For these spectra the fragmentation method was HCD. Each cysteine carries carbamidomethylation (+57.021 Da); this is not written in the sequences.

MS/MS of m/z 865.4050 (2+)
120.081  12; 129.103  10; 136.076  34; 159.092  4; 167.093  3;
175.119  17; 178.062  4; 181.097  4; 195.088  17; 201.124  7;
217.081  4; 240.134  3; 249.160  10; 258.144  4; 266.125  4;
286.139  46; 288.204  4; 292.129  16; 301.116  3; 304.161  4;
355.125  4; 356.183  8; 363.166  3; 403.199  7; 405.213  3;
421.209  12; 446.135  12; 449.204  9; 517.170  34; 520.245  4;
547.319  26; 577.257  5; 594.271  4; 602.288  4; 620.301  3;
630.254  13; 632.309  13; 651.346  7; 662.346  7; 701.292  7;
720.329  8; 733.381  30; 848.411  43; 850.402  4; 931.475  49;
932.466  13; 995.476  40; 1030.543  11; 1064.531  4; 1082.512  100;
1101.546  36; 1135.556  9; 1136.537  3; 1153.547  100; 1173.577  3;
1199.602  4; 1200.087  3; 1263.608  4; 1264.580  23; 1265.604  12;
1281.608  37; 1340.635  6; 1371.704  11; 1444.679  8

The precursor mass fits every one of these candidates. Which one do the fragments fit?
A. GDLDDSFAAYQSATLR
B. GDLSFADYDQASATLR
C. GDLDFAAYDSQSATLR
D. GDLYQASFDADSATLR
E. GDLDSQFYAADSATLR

Answer: D
Matched ions (b and y): 5 for A, 6 for B, 5 for C, 14 for D and 7 for E.

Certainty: very high
Fragment assignments:
* 175.119 = y1
* 288.204 = y2
* 547.319 = y5
* 662.346 = y6
* 733.381 = y7
* 848.411 = y8
* 995.476 = y9
* 1082.512 = y10
* 1153.547 = y11
* 1281.608 = y12
* 1444.679 = y13
* 286.139 = b3
* 449.204 = b4
* 577.257 = b5
* 1264.580 = y12-NH3
* 258.144 = a3
* 421.209 = a4
* 292.129 = int(YQ)
* 363.166 = int(YQA)
* 405.213 = int(LYQ)
* 120.081 = immonium F
* 136.076 = immonium Y